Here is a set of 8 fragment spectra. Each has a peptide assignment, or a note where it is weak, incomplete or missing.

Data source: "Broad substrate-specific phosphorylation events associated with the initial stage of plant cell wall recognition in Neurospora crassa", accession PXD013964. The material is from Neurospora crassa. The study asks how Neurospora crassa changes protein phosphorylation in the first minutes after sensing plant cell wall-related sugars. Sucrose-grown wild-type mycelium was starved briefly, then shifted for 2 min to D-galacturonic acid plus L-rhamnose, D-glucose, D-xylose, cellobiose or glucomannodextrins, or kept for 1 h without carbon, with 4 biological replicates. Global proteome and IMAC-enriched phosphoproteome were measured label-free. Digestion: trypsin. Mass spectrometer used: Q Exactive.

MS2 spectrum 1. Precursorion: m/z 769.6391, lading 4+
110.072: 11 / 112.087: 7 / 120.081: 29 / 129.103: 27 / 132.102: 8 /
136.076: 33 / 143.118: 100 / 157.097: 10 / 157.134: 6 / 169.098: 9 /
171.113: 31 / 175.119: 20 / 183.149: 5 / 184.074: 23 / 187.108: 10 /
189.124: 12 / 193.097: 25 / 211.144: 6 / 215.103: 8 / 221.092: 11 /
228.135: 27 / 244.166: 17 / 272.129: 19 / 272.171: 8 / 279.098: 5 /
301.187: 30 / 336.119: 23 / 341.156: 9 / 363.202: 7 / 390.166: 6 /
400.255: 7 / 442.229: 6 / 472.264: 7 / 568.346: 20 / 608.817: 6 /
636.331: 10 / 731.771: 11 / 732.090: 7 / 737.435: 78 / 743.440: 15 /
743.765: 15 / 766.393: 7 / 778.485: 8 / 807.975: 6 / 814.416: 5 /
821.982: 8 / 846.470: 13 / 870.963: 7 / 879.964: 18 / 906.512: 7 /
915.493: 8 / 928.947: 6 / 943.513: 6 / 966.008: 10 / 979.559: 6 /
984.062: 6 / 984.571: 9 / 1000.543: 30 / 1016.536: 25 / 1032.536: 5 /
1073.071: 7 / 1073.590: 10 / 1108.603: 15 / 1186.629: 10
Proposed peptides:
1. GLGYDVGVAITTAPHRLS[Phospho]ADGPPLSSSTVR via the M+1 peak, strong
Labelled peaks: 175.119 -> y1; 636.331 -> y6; 846.470 -> y8; 943.513 -> y9; 472.264 -> y9²⁺; 1000.543 -> y10; 928.947 -> y17²⁺; 171.113 -> b2; 228.135 -> b3; 879.964 -> y17-H3PO4²⁺; 915.493 -> y18-H3PO4²⁺; 966.008 -> y19-H3PO4²⁺; 1016.536 -> y20-H3PO4²⁺; 1073.071 -> y21-H3PO4²⁺; 1108.603 -> y22-H3PO4²⁺; 814.416 -> b9-H2O; 143.118 -> a2; 129.103 -> internal VG-CO; 157.097 -> internal VG; 169.098 -> internal AP; 183.149 -> internal PL-CO; 187.108 -> internal DV-CO; 193.097 -> internal GY-CO; 211.144 -> internal PL; 215.103 -> internal DV; 221.092 -> internal GY; 279.098 -> internal YD; 336.119 -> internal GYD; 110.072 -> immonium H; 112.087 -> immonium R-NH3; 136.076 -> immonium Y

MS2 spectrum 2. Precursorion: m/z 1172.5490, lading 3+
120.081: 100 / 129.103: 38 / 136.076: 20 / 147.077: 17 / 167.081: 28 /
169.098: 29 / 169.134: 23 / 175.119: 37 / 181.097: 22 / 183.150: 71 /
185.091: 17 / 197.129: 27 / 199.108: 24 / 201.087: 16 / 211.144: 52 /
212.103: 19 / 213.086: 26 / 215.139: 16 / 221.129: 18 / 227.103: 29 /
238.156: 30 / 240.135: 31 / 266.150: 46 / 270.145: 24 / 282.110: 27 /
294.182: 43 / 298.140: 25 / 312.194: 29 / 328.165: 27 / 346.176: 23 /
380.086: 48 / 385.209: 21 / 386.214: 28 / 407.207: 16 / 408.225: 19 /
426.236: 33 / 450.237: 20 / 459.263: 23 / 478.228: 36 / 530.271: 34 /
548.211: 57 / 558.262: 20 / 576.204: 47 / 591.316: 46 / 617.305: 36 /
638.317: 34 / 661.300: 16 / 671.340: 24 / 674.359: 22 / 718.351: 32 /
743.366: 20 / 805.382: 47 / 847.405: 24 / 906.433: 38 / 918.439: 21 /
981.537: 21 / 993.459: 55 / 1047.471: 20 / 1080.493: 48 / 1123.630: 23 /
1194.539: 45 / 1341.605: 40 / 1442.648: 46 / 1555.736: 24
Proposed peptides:
1. SSLPIT[Phospho]N[Deamidated]PDPTFIPDSPVLTFNSSTSTSGSGGPR via the M+1 peak, very weak
2. SSLPIT[Phospho]NPDPTFIPDSPVLTFNSSTSTSGSGGPR via the M+2 peak, very weak
3. SS[Phospho]LPITNPDPTFIPDSPVLTFNSSTSTSGSGGPR via the M+2 peak, very weak
4. S[Phospho]SLPITNPDPTFIPDSPVLTFNSSTSTSGSGGPR via the M+2 peak, very weak
Labelled peaks, assuming the first: 175.119 -> y1; 386.214 -> y4; 530.271 -> y6; 617.305 -> y7; 718.351 -> y8; 805.382 -> y9; 906.433 -> y10; 993.459 -> y11; 1080.493 -> y12; 1194.539 -> y13; 1341.605 -> y14; 1442.648 -> y15; 1555.736 -> y16; 385.209 -> b4; 270.145 -> b3-H2O; 661.300 -> b6-H2O; 147.077 -> a2; 212.103 -> internal GGP; 328.165 -> internal PTF-H2O; 346.176 -> internal PTF; 459.263 -> internal PTFI; 671.340 -> internal PDPTFI; 120.081 -> immonium F

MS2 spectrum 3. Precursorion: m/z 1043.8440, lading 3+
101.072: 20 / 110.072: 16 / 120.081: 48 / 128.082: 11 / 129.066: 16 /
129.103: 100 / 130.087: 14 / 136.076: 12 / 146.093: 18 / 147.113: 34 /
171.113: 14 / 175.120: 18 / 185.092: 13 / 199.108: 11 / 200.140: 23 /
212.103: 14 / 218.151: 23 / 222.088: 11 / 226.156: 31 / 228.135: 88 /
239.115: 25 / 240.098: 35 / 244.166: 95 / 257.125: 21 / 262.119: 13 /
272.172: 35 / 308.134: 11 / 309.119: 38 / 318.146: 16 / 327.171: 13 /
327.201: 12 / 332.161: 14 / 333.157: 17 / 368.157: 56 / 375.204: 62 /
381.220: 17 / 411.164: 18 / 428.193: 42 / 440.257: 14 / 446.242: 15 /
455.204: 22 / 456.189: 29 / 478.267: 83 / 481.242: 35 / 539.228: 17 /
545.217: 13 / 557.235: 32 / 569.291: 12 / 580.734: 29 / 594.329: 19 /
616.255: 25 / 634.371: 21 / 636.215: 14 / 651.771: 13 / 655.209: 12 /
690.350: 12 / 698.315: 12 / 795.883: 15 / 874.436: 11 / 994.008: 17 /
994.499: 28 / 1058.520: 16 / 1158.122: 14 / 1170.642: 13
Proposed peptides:
1. QQSFT[Phospho]PTAGIELAIPSRPATPADATTT[Phospho]PK via the M+2 peak, very weak
2. QQS[Phospho]FTPTAGIELAIPSRPATPADATTT[Phospho]PK via the M+2 peak, very weak
3. QQSFT[Phospho]PTAGIELAIPSRPATPADATT[Phospho]TPK via the M+2 peak, very weak
4. QQSFT[Phospho]PTAGIELAIPSRPATPADAT[Phospho]TTPK via the M+2 peak, very weak
Labelled peaks, assuming the first: 147.113 -> y1; 244.166 -> y2; 698.315 -> y6; 795.883 -> y15²⁺; 257.125 -> b2; 129.103 -> y1-H2O; 130.087 -> y1-NH3; 226.156 -> y2-H2O; 327.201 -> y3-H3PO4; 239.115 -> b2-H2O; 240.098 -> b2-NH3; 655.209 -> b5-NH3; 101.072 -> a1; 569.291 -> internal PTAGIE; 120.081 -> immonium F

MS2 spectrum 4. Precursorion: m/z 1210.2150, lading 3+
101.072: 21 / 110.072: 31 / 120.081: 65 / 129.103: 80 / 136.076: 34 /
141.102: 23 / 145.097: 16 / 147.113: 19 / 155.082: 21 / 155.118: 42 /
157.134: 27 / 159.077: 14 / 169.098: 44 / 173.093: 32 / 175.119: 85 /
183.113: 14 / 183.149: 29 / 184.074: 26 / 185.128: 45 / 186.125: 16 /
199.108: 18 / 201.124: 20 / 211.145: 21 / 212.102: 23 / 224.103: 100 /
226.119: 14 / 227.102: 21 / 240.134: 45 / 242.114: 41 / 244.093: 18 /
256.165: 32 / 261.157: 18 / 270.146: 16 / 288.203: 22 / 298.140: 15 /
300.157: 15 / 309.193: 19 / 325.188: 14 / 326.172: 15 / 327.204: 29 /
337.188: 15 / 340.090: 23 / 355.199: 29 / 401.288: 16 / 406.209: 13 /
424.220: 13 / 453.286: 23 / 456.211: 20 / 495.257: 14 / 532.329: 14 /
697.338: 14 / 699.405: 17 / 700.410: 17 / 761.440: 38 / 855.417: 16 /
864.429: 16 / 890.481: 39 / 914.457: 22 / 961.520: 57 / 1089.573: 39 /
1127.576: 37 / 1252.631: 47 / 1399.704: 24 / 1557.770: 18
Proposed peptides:
1. ATS[Phospho]ISADSMDQWPLGGKDESAFYQAETQMLIR via the M+2 peak, weak
2. ATSISADS[Phospho]MDQWPLGGKDESAFYQAETQMLIR via the M+2 peak, very weak
3. ATSIS[Phospho]ADSMDQWPLGGKDESAFYQAETQMLIR via the M+2 peak, very weak
Labelled peaks, assuming the first: 175.119 -> y1; 288.203 -> y2; 401.288 -> y3; 532.329 -> y4; 761.440 -> y6; 890.481 -> y7; 961.520 -> y8; 1089.573 -> y9; 1252.631 -> y10; 1399.704 -> y11; 1557.770 -> y13; 1127.576 -> y20²⁺; 173.093 -> b2; 340.090 -> b3; 155.082 -> b2-H2O; 242.114 -> b3-H3PO4; 355.199 -> b4-H3PO4; 145.097 -> a2; 325.188 -> internal PLGG; 453.286 -> internal PLGGK; 101.072 -> immonium Q; 120.081 -> immonium F; 136.076 -> immonium Y

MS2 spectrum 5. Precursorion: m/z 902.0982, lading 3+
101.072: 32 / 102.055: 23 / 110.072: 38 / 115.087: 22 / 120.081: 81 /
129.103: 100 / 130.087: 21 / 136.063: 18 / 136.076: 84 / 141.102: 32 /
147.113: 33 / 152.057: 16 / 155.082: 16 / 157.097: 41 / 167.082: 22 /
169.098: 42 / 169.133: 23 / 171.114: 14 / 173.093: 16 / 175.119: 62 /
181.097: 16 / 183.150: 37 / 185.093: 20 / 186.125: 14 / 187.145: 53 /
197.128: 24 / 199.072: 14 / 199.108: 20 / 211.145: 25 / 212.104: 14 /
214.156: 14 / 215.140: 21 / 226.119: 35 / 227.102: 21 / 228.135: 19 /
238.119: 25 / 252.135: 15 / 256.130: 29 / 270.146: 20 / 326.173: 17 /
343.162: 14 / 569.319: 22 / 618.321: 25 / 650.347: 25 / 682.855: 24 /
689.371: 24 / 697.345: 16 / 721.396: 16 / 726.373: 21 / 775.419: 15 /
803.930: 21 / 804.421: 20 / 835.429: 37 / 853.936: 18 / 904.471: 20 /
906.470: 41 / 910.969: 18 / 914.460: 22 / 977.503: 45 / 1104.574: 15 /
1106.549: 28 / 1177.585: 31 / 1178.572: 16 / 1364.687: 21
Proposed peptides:
1. S[Phospho]GRASKPSTPATGTFAEAANATTTTAR via the M+1 peak, weak
2. SGRAS[Phospho]KPSTPATGTFAEAANATTTTAR via the M+1 peak, very weak
3. SGRASKPST[Phospho]PATGTFAEAANATTTTAR via the M+1 peak, very weak
Labelled peaks, assuming the first: 175.119 -> y1; 650.347 -> y6; 721.396 -> y7; 835.429 -> y8; 906.470 -> y9; 977.503 -> y10; 1106.549 -> y11; 1177.585 -> y12; 569.319 -> b6-H3PO4; 252.135 -> internal TPA-H2O; 270.146 -> internal TPA; 343.162 -> internal AEAA; 102.055 -> immonium E; 120.081 -> immonium F

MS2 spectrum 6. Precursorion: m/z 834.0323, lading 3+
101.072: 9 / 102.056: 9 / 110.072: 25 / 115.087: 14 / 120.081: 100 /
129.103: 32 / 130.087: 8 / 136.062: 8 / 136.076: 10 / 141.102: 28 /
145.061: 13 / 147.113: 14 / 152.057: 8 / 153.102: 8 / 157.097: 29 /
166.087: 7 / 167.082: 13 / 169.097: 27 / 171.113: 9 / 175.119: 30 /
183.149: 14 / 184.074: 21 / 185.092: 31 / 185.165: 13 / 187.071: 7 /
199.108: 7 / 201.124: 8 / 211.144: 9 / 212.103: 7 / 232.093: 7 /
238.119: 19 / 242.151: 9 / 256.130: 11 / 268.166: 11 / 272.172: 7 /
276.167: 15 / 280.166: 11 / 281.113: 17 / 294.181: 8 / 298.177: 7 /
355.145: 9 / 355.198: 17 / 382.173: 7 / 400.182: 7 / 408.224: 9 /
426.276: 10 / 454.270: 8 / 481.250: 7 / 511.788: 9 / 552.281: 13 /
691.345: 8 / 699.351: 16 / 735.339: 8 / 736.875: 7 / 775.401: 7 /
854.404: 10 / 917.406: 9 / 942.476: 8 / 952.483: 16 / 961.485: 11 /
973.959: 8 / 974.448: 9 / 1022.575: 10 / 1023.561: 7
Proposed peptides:
1. SGSPAPMGS[Phospho]PARSLT[Phospho]GSVFGSGGFK via the M+1 peak, very weak
2. SGSPAPMGS[Phospho]PARS[Phospho]LTGSVFGSGGFK via the M+1 peak, very weak
3. SGS[Phospho]PAPMGSPARSLT[Phospho]GSVFGSGGFK via the M+1 peak, very weak
4. SGS[Phospho]PAPMGSPARS[Phospho]LTGSVFGSGGFK via the M+1 peak, very weak
Labelled peaks, assuming the first: 147.113 -> y1; 294.181 -> y2; 408.224 -> y4; 552.281 -> y6; 699.351 -> y7; 942.476 -> y10; 145.061 -> b2; 232.093 -> b3; 400.182 -> b5; 129.103 -> y1-H2O; 130.087 -> y1-NH3; 775.401 -> y16-H3PO4²⁺; 382.173 -> b5-H2O; 238.119 -> internal SPA-H2O; 256.130 -> internal SPA; 120.081 -> immonium F

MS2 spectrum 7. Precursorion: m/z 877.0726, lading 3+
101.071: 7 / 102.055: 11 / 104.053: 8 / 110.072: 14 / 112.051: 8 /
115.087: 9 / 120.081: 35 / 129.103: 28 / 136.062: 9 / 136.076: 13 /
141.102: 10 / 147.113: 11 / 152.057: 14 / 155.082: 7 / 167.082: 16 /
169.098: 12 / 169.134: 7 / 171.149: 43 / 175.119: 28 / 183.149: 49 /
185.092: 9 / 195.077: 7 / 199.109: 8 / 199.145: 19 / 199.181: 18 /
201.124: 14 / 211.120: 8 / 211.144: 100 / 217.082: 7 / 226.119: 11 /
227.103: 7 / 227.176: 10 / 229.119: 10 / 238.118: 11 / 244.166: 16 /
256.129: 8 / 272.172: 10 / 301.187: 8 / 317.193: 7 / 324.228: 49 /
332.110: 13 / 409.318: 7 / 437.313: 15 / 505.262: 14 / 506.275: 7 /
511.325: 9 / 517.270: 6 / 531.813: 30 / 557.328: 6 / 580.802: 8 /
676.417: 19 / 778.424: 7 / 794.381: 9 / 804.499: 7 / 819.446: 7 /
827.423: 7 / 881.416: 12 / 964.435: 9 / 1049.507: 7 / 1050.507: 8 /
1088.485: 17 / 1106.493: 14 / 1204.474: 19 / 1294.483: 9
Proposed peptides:
1. SEDIS[Phospho]PMTMSATPSPPATAPPPIPR via the M+1 peak, very weak
2. SEDISPMTMSAT[Phospho]PSPPATAPPPIPR via the M+1 peak, very weak
3. SEDISPMTMSATPS[Phospho]PPATAPPPIPR via the M+1 peak, very weak
Labelled peaks, assuming the first: 175.119 -> y1; 272.172 -> y2; 676.417 -> y6; 557.328 -> y11²⁺; 217.082 -> b2; 332.110 -> b3; 102.055 -> immonium E; 104.053 -> immonium M

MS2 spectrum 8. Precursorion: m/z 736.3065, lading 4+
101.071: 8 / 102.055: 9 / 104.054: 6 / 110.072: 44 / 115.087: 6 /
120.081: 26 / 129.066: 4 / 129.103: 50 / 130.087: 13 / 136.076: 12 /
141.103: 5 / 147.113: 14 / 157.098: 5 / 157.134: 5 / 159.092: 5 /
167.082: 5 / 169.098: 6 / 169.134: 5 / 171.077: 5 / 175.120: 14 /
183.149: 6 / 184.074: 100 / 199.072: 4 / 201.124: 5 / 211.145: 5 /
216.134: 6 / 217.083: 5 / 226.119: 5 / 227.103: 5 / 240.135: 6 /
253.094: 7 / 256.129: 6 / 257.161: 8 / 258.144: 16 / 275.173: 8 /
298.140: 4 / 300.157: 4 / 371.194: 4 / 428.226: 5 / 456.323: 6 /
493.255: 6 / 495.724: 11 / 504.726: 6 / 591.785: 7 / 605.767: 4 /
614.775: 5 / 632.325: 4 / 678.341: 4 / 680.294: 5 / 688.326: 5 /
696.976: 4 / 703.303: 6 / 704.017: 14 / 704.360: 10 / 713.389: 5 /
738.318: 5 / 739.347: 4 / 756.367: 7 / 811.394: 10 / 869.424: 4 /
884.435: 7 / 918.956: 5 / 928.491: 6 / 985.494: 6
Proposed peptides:
1. TTS[Phospho]REAQHDYGMVNGSGHDADIEDQK via the M+1 peak, very weak
2. TT[Phospho]SREAQHDYGMVNGSGHDADIEDQK via the M+1 peak, very weak
3. T[Phospho]TSREAQHDYGMVNGSGHDADIEDQK via the M+1 peak, very weak
Labelled peaks, assuming the first: 147.113 -> y1; 275.173 -> y2; 632.325 -> y5; 129.103 -> y1-H2O; 130.087 -> y1-NH3; 257.161 -> y2-H2O; 258.144 -> y2-NH3; 428.226 -> b4-H3PO4; 756.367 -> b7-H3PO4; 504.726 -> b9-H3PO4²⁺; 614.775 -> b11-H3PO4²⁺; 680.294 -> b12-H3PO4²⁺; 300.157 -> internal ADI; 101.071 -> immonium Q; 102.055 -> immonium E; 104.054 -> immonium M; 110.072 -> immonium H; 136.076 -> immonium Y